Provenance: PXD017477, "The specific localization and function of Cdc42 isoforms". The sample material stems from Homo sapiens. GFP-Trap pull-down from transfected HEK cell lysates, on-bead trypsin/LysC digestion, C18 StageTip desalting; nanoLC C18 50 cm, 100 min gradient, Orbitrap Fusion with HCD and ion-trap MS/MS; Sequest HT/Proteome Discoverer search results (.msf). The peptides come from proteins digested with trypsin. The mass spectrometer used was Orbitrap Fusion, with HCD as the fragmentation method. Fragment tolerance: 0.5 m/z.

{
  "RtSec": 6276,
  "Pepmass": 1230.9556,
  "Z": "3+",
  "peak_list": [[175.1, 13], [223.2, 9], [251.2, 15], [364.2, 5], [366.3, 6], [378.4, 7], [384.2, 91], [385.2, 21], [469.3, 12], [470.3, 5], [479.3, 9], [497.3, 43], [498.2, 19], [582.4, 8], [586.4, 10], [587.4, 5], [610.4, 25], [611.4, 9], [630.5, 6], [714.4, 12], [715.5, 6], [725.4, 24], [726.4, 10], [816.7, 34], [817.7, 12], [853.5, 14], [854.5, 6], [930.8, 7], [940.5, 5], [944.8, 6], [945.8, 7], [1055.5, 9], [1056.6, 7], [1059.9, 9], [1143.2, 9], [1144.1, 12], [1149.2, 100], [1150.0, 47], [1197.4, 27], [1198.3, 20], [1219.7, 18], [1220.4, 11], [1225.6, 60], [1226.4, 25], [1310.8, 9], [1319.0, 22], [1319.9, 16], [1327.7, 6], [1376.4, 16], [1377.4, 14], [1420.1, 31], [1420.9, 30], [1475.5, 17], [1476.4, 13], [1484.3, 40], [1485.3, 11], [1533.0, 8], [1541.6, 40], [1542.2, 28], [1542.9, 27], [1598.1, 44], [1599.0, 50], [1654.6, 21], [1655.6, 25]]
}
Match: FVHLLDQSDQDFQEELDLMKMREEVITLIR
Match confidence: 0.99
Precursor error: +0.4 ppm
Bond coverage: 14 of 29
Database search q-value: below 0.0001
From protein: Ras GTPase-activating-like protein IQGAP1 (IQGAP1, P46940)
Protein positions: 872-901
Organism: Homo sapiens
Order not fixed by the main ion series: F1-V2, Q10-D11, F12-E15, L16-D17, L18-K20, M21-E24, V25-I29
Peak annotations:
175.1 → y1
366.3 → b3-H2O
384.2 → b3
385.2 → b3 13C
469.3 → a4
479.3 → b4-H2O
497.3 → b4
498.2 → b4 13C
582.4 → a5
610.4 → b5
611.4 → b5 13C
630.5 → y10++
714.4 → y6
715.5 → y6 13C
725.4 → b6
726.4 → b6 13C
816.7 → y13++
853.5 → b7
854.5 → b7 13C
930.8 → y15++
940.5 → b8
1055.5 → b9
1056.6 → b9 13C
1149.2 → y28+++
1197.4 → y19++
1319.0 → y21++
1376.4 → y22++
1420.1 → y23++
1541.6 → y25++
1598.1 → y26++
1654.6 → y27++